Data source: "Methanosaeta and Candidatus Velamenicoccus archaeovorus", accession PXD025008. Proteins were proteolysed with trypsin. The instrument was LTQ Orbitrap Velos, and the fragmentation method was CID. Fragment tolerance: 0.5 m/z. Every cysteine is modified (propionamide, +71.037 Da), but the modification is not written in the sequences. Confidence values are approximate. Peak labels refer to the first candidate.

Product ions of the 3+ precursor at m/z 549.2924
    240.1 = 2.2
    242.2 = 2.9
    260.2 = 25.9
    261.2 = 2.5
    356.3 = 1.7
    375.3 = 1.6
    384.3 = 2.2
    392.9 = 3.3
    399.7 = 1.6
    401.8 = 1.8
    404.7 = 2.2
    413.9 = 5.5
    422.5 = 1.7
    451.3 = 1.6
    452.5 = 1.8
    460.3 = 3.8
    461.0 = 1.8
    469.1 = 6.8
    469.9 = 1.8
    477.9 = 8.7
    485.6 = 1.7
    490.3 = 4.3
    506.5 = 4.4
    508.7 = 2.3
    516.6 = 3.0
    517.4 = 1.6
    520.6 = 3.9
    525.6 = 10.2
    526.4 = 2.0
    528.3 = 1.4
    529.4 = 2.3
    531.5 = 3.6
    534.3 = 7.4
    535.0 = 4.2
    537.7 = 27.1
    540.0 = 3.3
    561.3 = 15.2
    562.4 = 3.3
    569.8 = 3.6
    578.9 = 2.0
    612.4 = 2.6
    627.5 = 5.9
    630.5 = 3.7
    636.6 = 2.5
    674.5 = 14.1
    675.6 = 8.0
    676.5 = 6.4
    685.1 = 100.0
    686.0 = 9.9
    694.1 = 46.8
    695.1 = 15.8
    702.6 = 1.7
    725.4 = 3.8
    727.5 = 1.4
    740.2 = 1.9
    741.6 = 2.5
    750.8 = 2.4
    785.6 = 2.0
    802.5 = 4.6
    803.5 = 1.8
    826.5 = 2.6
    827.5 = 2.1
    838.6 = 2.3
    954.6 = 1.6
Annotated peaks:
| m/z | ion |
|---|---|
| 260.2 | y2 |
| 490.3 | y4 |
| 561.3 | y5 |
| 674.5 | y6 |
| 802.5 | y7 |
| 636.6 | b11^2+ |
| 694.1 | b12^2+ |
| 612.4 | b5-H2O |
| 725.4 | b6-H2O |
| 826.5 | b7-H2O |
| 477.9 | b8-H2O^2+ |
| 685.1 | b12-H2O^2+ |
| 562.4 | y5 iso1 |
| 675.6 | y6 iso1 |
| 803.5 | y7 iso1 |
Proposed sequence: EKEKDLTQLADDIK
Confidence: near certain, 99%
Elemental formula: C70H120N18O27
Theoretical neutral mass: 1644.8570 Da
Precursor mass error: -1.0 ppm
Backbone bonds with an ion: 6 of 13
Order taken from the database: E1-T7, I13-K14